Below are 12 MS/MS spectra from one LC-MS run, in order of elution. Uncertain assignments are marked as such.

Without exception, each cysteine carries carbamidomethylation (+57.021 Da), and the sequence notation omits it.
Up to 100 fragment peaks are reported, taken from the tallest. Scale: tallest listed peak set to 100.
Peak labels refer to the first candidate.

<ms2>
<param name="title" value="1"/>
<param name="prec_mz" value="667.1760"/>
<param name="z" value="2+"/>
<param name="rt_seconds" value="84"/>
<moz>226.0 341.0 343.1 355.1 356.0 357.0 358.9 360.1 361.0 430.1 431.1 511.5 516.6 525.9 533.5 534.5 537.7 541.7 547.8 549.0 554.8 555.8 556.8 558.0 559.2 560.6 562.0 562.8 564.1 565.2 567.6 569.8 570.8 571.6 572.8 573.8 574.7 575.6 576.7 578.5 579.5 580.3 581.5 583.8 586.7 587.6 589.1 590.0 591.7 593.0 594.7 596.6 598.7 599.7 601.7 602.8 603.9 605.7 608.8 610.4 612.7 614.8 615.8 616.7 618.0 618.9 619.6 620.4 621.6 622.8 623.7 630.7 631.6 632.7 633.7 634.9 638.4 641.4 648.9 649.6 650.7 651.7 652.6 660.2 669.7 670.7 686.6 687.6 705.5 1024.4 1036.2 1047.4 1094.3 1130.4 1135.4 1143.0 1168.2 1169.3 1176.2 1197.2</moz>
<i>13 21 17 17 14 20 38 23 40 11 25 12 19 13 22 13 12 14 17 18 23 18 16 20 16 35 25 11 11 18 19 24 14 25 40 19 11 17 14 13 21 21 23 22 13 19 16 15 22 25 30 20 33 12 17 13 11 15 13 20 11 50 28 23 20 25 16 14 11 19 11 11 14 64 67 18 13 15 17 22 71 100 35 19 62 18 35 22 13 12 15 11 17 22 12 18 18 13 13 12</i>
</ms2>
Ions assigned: no ion series assigned
Sequence: unknown

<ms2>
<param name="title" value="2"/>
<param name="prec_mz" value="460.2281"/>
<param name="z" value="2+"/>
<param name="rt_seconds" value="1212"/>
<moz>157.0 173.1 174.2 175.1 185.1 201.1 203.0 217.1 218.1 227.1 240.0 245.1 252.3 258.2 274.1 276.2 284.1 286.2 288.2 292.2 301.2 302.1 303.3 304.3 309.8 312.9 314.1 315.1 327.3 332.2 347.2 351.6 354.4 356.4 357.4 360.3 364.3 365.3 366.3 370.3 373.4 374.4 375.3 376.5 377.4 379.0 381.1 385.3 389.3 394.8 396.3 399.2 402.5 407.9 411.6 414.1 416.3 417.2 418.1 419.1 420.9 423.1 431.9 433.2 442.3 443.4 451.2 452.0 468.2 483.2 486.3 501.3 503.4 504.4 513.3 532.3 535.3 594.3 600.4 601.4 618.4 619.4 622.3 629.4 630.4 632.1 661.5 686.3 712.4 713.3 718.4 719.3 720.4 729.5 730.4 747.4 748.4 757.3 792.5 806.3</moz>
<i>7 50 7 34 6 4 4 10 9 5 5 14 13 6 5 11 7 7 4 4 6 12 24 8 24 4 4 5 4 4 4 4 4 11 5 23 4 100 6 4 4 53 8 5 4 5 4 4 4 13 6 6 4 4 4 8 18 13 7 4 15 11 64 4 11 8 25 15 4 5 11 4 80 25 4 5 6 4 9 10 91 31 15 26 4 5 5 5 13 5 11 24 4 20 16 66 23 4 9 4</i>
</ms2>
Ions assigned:
175.1  y1+
303.3  y2+
416.3  y3+
503.4  y4+
252.3  y4++
618.4  y5+
309.8  y5++
747.4  y6+
374.4  y6++
431.9  y7++
173.1  b2+
302.1  b3+
600.4  y5-H2O+
601.4  y5-NH3+
729.5  y6-H2O+
284.1  b3-H2O+
274.1  a3+
486.3  y4-NH3+ or b5-H2O+
451.2  parent-H2O++
504.4  y4+ isotope
619.4  y5+ isotope
748.4  y6+ isotope
Sequence: GDEDSLKR
Estimated confidence: 98%
Next best: n/a

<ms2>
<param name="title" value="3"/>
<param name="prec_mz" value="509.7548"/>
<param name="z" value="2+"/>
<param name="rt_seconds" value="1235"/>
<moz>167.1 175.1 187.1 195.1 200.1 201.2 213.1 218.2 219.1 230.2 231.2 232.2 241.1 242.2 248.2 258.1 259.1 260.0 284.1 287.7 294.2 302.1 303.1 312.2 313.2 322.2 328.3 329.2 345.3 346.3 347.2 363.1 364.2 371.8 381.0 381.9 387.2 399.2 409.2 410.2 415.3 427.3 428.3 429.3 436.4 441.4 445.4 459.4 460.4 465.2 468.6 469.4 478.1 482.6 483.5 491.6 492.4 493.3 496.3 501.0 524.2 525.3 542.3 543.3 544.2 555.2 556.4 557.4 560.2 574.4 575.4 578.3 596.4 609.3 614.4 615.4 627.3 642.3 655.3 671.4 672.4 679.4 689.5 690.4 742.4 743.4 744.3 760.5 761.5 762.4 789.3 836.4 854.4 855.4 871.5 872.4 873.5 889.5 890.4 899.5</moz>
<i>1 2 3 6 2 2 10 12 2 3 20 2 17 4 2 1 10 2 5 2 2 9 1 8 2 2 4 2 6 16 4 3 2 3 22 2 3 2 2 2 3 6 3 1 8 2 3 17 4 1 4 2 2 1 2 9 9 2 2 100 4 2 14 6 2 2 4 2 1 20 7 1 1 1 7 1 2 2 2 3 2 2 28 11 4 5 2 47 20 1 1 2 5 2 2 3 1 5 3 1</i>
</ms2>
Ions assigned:
218.2  y2+
346.3  y3+
459.4  y4+
230.2  y4++
574.4  y5+
689.5  y6+
345.3  y6++
760.5  y7+
381.0  y7++
889.5  y8+
259.1  b2+
872.4  b8+
201.2  y2-NH3+
328.3  y3-H2O+
556.4  y5-H2O+
671.4  y6-H2O+
742.4  y7-H2O+
241.1  b2-H2O+
312.2  b3-H2O+
427.3  b4-H2O+
542.3  b5-H2O+
854.4  b8-H2O+
231.2  a2+
302.1  a3+
501.0  parent-H2O++
460.4  y4+ isotope
543.3  b5-H2O+ isotope
575.4  y5+ isotope
690.4  y6+ isotope
761.5  y7+ isotope
873.5  b8+ isotope
890.4  y8+ isotope
Sequence: EEADDIKAK
Estimated confidence: 98%
Next best: n/a

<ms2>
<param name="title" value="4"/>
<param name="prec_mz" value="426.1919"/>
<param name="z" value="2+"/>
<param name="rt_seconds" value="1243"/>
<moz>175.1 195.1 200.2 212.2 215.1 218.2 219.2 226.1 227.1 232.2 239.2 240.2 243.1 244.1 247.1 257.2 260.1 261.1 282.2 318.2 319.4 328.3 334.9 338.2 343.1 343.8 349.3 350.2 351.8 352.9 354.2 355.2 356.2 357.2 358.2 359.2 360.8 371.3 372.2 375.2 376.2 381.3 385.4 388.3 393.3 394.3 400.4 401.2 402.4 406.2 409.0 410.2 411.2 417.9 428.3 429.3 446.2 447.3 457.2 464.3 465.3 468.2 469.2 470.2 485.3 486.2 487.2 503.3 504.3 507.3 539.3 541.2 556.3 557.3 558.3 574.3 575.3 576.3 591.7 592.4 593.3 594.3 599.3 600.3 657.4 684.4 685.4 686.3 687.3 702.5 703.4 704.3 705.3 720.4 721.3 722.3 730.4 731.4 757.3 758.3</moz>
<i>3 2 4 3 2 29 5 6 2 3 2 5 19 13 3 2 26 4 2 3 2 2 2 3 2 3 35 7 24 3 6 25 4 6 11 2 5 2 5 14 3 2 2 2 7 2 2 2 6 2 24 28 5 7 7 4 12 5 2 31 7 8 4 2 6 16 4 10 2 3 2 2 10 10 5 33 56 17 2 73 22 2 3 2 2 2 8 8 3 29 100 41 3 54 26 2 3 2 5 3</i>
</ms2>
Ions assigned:
218.2  y2+
349.3  y3+
464.3  y4+
592.4  y5+
720.4  y6+
260.1  b2+
388.3  b3+
503.3  b4+
200.2  y2-H2O+
446.2  y4-H2O+
575.3  y5-NH3+
703.4  y6-NH3+
351.8  y6-H2O++
243.1  b2-NH3+
371.3  b3-NH3+
485.3  b4-H2O+
486.2  b4-NH3+
232.2  a2+
350.2  y3+ isotope
465.3  y4+ isotope
487.2  b4-NH3+ isotope
504.3  b4+ isotope
576.3  y5-NH3+ isotope
593.3  y5+ isotope
704.3  y6-NH3+ isotope
721.3  y6+ isotope
Sequence: MQQDMAK
Estimated confidence: 95%
Next best: n/a

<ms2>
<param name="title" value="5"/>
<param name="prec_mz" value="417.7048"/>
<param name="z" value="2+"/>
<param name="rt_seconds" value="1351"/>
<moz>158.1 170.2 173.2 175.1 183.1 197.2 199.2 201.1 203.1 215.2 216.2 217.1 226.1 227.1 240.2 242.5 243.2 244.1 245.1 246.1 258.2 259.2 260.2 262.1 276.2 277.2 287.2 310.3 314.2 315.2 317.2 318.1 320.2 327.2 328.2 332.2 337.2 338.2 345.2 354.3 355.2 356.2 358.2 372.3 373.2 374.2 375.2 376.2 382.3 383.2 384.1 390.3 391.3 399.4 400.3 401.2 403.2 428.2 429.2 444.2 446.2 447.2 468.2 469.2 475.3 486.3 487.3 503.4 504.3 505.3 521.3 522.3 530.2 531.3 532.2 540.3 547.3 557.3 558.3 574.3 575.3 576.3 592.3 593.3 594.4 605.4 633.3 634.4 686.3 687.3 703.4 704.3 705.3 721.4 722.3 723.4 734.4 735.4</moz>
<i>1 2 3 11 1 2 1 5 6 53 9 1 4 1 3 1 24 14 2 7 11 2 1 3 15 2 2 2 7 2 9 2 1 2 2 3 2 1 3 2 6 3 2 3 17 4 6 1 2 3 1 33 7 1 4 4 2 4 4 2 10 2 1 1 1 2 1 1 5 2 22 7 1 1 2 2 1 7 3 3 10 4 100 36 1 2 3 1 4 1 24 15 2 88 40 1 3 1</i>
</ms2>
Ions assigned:
276.2  y2+
390.3  y3+
521.3  y4+
592.3  y5+
721.4  y6+
243.2  b2+
314.2  b3+
258.2  y2-H2O+
372.3  y3-H2O+
373.2  y3-NH3+
504.3  y4-NH3+
574.3  y5-H2O+
575.3  y5-NH3+
703.4  y6-H2O+
215.2  a2+
374.2  y3-NH3+ isotope
391.3  y3+ isotope
505.3  y4-NH3+ isotope
522.3  y4+ isotope
576.3  y5-NH3+ isotope
593.3  y5+ isotope
722.3  y6+ isotope
Sequence: IEAMNEK
Estimated confidence: 90%
Next best: n/a

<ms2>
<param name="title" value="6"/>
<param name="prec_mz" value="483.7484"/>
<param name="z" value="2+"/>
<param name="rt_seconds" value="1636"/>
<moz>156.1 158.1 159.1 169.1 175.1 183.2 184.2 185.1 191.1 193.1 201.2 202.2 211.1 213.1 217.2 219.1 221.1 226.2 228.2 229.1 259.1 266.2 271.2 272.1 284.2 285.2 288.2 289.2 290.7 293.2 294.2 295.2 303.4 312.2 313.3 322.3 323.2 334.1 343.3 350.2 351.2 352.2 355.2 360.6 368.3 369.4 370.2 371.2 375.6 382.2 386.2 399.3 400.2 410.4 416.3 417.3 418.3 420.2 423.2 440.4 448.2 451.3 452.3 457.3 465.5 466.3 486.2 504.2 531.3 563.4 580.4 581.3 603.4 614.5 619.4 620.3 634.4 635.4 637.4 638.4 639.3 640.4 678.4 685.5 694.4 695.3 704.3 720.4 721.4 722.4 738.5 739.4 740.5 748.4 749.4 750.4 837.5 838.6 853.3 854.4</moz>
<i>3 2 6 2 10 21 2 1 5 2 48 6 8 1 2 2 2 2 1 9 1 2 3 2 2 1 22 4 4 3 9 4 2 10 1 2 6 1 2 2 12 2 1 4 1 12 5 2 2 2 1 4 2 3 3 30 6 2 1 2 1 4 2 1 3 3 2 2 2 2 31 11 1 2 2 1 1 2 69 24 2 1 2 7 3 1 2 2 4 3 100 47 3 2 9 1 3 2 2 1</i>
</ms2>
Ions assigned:
175.1  y1+
288.2  y2+
417.3  y3+
580.4  y4+
290.7  y4++
637.4  y5+
738.5  y6+
837.5  y7+
229.1  b2+
271.2  y2-NH3+
399.3  y3-H2O+
563.4  y4-NH3+
720.4  y6-H2O+
721.4  y6-NH3+
211.1  b2-H2O+
312.2  b3-H2O+
201.2  a2+
418.3  y3+ isotope
581.3  y4+ isotope
638.4  y5+ isotope
739.4  y6+ isotope
838.6  y7+ isotope
Sequence: EVTGYEIR
Estimated confidence: 98%
Next best: n/a

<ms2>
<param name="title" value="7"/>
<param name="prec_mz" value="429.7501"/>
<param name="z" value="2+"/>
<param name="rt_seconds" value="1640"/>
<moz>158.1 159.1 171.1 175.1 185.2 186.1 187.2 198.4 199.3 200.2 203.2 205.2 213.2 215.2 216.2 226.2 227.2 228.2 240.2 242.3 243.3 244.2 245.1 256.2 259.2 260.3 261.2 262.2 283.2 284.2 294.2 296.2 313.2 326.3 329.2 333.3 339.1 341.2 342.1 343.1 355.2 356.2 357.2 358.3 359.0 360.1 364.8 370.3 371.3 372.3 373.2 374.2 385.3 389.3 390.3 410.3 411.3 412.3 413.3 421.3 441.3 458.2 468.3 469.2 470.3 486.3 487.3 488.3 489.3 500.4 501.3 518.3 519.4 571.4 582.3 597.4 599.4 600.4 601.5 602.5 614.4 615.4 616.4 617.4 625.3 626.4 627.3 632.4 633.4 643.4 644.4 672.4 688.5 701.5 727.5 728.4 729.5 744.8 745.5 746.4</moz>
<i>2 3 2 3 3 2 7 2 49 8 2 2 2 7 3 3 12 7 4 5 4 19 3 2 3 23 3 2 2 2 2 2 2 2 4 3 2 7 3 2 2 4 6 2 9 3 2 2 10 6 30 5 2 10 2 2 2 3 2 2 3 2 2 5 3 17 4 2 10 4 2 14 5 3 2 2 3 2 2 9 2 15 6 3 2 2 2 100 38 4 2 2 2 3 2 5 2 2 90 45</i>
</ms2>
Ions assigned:
260.3  y2+
373.2  y3+
615.4  y5+
672.4  y6+
187.2  b2+
244.2  b3+
357.2  b4+
486.3  b5+
599.4  b6+
242.3  y2-H2O+
226.2  b3-H2O+
159.1  a2+
358.3  b4+ isotope
374.2  y3+ isotope
487.3  b5+ isotope
600.4  b6+ isotope
616.4  y5+ isotope
Sequence: GEGIEILK
Estimated confidence: 40%
Next best: ILNEELK (20%); DAGEILLK (15%); anything else (25%)
The fragments do not clearly separate these candidates.

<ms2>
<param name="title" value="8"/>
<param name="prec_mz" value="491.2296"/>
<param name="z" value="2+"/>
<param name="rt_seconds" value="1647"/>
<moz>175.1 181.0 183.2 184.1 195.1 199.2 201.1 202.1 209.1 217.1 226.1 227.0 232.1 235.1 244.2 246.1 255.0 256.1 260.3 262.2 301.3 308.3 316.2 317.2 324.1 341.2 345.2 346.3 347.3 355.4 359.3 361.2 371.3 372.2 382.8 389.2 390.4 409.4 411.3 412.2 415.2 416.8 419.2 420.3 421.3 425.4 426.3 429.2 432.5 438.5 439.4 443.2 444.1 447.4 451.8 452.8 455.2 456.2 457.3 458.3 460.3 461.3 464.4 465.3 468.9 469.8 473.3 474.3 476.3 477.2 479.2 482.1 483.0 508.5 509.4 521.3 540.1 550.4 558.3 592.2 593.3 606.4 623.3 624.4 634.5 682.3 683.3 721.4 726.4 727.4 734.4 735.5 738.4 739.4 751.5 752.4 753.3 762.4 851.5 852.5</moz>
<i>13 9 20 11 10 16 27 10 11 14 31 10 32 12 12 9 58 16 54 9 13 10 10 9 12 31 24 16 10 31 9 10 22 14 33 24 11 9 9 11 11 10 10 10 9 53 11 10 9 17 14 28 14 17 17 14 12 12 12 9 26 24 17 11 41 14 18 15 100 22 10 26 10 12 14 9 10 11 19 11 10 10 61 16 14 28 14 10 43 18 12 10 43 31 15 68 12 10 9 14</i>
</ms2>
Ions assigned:
260.3  y2+
389.2  y3+
476.3  y4+
623.3  y5+
738.4  y6+
852.5  y7+
244.2  b2+
371.3  y3-H2O+
226.1  b2-H2O+
341.2  b3-H2O+
477.2  y4+ isotope
624.4  y5+ isotope
Sequence: ENDFSEIK
Estimated confidence: 90%
Next best: n/a

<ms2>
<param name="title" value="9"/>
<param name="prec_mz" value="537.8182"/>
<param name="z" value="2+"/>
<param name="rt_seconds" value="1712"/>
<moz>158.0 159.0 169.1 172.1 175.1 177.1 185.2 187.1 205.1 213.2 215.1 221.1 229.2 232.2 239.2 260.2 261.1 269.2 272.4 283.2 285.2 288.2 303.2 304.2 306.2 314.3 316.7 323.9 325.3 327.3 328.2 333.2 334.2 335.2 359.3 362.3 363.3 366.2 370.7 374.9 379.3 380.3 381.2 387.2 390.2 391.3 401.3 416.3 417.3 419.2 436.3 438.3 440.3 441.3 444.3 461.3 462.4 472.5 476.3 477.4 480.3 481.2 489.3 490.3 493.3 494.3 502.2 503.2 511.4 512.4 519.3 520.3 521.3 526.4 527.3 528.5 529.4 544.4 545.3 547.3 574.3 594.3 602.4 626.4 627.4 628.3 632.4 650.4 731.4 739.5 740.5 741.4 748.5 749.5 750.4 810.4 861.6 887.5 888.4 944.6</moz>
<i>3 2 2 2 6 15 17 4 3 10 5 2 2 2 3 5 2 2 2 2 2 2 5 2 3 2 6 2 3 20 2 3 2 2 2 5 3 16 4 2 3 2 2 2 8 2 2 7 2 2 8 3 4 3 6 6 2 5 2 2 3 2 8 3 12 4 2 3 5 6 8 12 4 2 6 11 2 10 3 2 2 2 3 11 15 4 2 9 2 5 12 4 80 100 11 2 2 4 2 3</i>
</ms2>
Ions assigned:
175.1  y1+
288.2  y2+
416.3  y4+
602.4  y6+
749.5  y7+
213.2  b2+
527.3  y5-H2O+
366.2  y7-H2O++
944.6  y9-NH3+
512.4  b5-H2O+
185.2  a2+
417.3  y4+ isotope
750.4  y7+ isotope
Sequence: LVIFGEGALR
Estimated confidence: 95%
Next best: n/a

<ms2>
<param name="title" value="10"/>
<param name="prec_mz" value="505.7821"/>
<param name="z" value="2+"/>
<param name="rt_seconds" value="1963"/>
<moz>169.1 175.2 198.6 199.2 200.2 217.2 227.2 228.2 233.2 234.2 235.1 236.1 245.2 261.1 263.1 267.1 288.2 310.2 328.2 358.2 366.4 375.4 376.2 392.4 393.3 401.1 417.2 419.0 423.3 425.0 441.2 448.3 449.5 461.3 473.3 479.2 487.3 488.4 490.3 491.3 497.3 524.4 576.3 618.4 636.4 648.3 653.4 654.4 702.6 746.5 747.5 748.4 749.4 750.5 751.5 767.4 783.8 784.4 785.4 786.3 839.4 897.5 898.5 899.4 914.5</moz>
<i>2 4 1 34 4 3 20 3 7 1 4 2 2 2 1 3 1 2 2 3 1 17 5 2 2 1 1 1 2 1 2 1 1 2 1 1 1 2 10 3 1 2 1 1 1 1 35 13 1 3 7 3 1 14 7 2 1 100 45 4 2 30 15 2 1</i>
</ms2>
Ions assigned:
310.2  y2+
524.4  y4+
653.4  y5+
750.5  y6+
897.5  y7+
261.1  b2+
358.2  b3+
233.2  a2+
654.4  y5+ isotope
751.5  y6+ isotope
898.5  y7+ isotope
Sequence: IFPETIYK
Estimated confidence: 75%
Next best: anything else (25%)

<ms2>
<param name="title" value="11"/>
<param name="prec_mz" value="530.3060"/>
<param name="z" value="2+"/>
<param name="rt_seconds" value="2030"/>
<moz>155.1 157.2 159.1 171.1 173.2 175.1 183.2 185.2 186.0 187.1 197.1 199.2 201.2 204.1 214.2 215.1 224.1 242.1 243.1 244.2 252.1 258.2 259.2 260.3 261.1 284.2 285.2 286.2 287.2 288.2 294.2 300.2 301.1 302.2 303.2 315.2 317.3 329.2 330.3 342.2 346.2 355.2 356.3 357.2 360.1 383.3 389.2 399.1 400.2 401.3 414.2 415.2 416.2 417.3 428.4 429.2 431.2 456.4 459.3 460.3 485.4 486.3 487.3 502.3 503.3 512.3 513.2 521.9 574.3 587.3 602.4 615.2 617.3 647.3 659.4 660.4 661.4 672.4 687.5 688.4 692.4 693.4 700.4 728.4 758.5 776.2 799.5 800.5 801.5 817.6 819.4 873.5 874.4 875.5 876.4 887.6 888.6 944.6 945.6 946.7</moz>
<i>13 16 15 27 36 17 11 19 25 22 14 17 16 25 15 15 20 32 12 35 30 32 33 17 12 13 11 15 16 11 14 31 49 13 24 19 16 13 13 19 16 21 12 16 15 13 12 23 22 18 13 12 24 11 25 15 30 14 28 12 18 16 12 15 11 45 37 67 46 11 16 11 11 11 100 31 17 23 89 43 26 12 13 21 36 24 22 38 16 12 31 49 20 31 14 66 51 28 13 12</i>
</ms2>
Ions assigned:
260.3  y2+
317.3  y3+
459.3  y5+
574.3  y6+
687.5  y7+
800.5  y8+
887.6  y9+
173.2  b2+
672.4  b7+
155.1  b2-H2O+
242.1  b3-H2O+
355.2  b4-H2O+
460.3  y5+ isotope
688.4  y7+ isotope
801.5  y8+ isotope
Sequence: ATSLLDAAGIK
Estimated confidence: 90%
Next best: n/a

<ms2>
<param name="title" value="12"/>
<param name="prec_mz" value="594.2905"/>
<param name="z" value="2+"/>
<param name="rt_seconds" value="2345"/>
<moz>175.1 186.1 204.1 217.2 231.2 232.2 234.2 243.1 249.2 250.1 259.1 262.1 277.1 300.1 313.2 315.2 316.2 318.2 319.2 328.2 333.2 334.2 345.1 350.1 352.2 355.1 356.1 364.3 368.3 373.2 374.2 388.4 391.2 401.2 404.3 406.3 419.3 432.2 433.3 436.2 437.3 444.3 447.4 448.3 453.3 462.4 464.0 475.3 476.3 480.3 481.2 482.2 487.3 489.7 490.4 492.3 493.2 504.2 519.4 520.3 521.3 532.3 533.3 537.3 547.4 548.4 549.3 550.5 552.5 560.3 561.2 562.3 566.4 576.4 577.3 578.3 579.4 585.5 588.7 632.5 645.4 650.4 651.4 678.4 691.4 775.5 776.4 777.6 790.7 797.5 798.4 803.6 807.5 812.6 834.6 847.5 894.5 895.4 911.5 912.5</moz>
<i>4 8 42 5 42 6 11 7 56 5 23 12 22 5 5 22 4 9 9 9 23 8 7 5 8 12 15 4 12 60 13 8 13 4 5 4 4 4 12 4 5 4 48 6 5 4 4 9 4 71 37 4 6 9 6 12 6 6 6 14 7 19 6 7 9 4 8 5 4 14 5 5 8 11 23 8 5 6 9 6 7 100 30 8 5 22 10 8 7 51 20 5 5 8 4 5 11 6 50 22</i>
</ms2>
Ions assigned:
204.1  y2+
333.2  y3+
480.3  y4+
650.4  y6+
797.5  y7+
911.5  y8+
277.1  b2+
391.2  b3+
186.1  y2-H2O+
315.2  y3-H2O+
576.4  y5-NH3+
894.5  y8-NH3+
259.1  b2-H2O+
373.2  b3-H2O+
520.3  b4-H2O+
577.3  b5-H2O+
691.4  b6-NH3+
249.2  a2+
651.4  y6+ isotope
798.4  y7+ isotope
895.4  y8-NH3+ isotope
912.5  y8+ isotope
Sequence: EFNFGIFEGK
Estimated confidence: 95%
Next best: n/a

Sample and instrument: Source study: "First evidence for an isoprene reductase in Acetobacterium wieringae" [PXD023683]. An anaerobic enrichment culture dominated by Acetobacterium wieringae (with a minor Comamonas sp.) was grown on H2/bicarbonate with or without isoprene to find proteins involved in isoprene reduction to methylbutene. Label-free comparative metaproteomics of replicate cultures from both conditions was combined with metagenome-assembled genomes. Pooled cell aggregates bead-beaten, 30 kDa filter washed, FASP with DTT/iodoacetamide and trypsin; nanoLC C18 30 min gradient, Orbitrap Fusion Lumos positive ESI data-dependent acquisition, label-free. Sample conditions: organism: enrichment culture (Acetobacterium wieringae and Comamonas sp.); material: cells; medium: H2/bicarbonate minimal medium; treatment: isoprene; time: 10 days. The proteins had been digested by trypsin. Fragment spectra were generated by HCD and measured on Orbitrap Fusion Lumos. Fragment tolerance: 0.5 m/z.